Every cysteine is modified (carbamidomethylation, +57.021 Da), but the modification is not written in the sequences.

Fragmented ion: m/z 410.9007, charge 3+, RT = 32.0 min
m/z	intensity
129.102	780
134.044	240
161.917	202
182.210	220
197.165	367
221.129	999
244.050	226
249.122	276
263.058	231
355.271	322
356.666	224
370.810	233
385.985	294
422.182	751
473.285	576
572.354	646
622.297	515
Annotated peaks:
| m/z | ion |
|---|---|
| 134.044 | y1+ |
| 355.271 | b3+ |
Candidate: KILLKICGGND - 0.60; another sequence or form - 0.40

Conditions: The sample under study is from Homo sapiens. Conditions of this sample: strain: HAP1; material: cells; genotype: ADO knockout, transfected with JUNB-FLAG plasmid; health: chronic myelogenous leukemia derived cell line; treatment: non-targeting control siRNA; dose: 25 nM siRNA; medium: IMDM; extract: JUNB-FLAG immunoprecipitation (Flag-Trap), Arg-C digest. Spectra from Orbitrap Eclipse, fragmentation method HCD.